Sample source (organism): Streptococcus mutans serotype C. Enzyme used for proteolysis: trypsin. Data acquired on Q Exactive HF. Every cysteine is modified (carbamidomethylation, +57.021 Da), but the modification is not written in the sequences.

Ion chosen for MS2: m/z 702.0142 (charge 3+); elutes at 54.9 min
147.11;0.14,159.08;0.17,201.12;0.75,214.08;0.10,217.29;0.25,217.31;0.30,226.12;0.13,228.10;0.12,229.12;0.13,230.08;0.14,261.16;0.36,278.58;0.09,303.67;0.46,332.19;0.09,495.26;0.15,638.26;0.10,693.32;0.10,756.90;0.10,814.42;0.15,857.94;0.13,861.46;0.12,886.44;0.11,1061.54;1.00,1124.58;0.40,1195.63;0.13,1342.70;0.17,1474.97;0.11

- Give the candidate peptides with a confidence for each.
    ASSSGSN[+0.9840]GIFATDKATIYANK (very high)

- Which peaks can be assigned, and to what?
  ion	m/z
y1	147.11
b2	159.08
b3-H2O	228.10
y2	261.16
y3	332.19
y4	495.26
y14++	756.90
y15++	814.42
y16++	857.94
y17++	886.44
y10	1124.58
y11	1195.63
y12	1342.70

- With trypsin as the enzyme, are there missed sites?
  After K14; 1 in total.

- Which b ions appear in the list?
  b2.

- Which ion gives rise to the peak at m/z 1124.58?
  That peak, m/z 1124.58, is y10: the last 10 residues (TDKATIYANK), charge 1+.

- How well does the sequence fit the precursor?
  The calculated m/z comes out at 702.0113, for an error of +4.2 ppm.